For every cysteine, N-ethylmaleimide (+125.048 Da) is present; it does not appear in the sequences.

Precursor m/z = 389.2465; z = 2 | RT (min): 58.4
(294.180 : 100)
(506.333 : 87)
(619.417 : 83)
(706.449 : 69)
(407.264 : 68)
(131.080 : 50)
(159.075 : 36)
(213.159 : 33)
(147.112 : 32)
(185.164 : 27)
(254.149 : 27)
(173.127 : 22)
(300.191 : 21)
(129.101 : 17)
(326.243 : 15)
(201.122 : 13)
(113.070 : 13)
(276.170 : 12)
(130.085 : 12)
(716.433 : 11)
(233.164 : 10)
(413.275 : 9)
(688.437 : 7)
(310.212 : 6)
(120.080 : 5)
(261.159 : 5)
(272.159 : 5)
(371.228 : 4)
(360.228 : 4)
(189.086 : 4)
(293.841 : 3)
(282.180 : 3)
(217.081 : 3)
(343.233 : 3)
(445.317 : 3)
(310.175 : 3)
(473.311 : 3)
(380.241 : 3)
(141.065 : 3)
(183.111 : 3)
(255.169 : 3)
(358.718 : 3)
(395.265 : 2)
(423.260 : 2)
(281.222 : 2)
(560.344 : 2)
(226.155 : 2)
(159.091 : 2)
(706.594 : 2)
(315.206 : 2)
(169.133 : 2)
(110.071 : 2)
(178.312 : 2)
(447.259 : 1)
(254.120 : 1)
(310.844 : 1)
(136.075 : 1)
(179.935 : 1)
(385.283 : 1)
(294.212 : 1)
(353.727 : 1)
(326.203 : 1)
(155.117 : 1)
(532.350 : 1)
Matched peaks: y1 = 147.112, y2 = 294.180, y3 = 407.264, y4 = 506.333, y5 = 619.417, y5 2+ = 310.212, y6 = 706.449, y6 2+ = 353.727, b2 = 159.075, b3 = 272.159, b4 = 371.228, y1-H2O = 129.101, y1-NH3 = 130.085, y2-H2O = 276.170, y6-H2O = 688.437, b2-H2O = 141.065, b3-H2O = 254.149, a2 = 131.080, a4 = 343.233, precursor-H2O 2+ = 380.241, internal SL-CO = 173.127, internal SL-H2O = 183.111, internal LV-CO = 185.164, internal SL = 201.122, internal LV = 213.159, internal IF-CO = 233.164, internal IF = 261.159, internal SLV-H2O = 282.180, internal SLV = 300.191, internal LVI = 326.243, internal VIF = 360.228, internal SLVI = 413.275, internal LVIF = 473.311, F immonium = 120.080
What it could be:
1) ASLVIFK | 0.99
Chemical formula: C38H64N8O9
Theoretical neutral mass: 776.4796 Da
Precursor mass error: -1.5 ppm
Bond coverage: 6 of 6
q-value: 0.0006
Order not fixed by the main ion series: none

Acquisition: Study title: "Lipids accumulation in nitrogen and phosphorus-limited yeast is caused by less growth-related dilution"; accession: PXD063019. The study's record names Yarrowia lipolytica and Rhodotorula toruloides. Sample conditions: strain: IFO0880; material: cells; method: label-free data-dependent acquisition, Orbitrap Fusion Lumos. Proteolysis: trypsin. Dissociation method: HCD.